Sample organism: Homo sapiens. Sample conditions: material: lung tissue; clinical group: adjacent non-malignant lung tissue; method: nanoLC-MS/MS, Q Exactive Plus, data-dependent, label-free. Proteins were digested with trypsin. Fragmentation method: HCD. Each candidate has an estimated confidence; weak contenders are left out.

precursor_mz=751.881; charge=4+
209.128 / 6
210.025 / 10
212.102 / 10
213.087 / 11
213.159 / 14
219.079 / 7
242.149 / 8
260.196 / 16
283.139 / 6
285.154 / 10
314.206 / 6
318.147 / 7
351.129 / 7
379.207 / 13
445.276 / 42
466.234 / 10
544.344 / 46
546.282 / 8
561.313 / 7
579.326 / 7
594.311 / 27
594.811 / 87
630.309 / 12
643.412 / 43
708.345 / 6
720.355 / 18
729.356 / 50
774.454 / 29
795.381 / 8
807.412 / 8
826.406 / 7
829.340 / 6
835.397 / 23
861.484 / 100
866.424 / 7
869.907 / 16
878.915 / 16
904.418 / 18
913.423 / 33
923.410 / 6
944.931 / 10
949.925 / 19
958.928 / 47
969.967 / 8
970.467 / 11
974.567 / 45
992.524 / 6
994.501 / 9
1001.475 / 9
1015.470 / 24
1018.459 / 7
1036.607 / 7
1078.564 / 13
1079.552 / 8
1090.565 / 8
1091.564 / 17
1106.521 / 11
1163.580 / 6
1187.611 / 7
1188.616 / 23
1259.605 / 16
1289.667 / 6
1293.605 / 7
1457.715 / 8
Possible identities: {"IQHSITAQDHQPTPDSC[+57.0215]IISMVVGQLK at M+1": "90%"}
Molecular formula: C128H211N37O42S2 | Calculated mass: 3002.4954 Da | Intensity explained: 60% | Backbone bonds with an ion: 16 of 26 | Source protein: Nuclear transport factor 2 (NUTF2, P61970) | Residues: 64-90 | Protein's organism: Homo sapiens | Precursor neutral mass: 3003.495 Da (M+1 peak)
Fragment assignments: 260.196 y2, 445.276 y4, 544.344 y5, 643.412 y6, 774.454 y7, 861.484 y8, 974.567 y9, 242.149 b2, 379.207 b3, 579.326 b5, 994.501 b9, 1259.605 b11, 630.309 b11^2, 1457.715 b13, 729.356 b13^2, 835.397 b15^2, 878.915 b16^2, 958.928 b17^2, 1015.470 b18^2, 561.313 b5-H2O, 720.355 b13-H2O^2, 869.907 b16-H2O^2, 949.925 b17-H2O^2, 1106.521 b20-H2O^2, 213.087 PD internal, 219.079 SM internal, 285.154 VGQ internal, 314.206 IIS internal, 318.147 SMV internal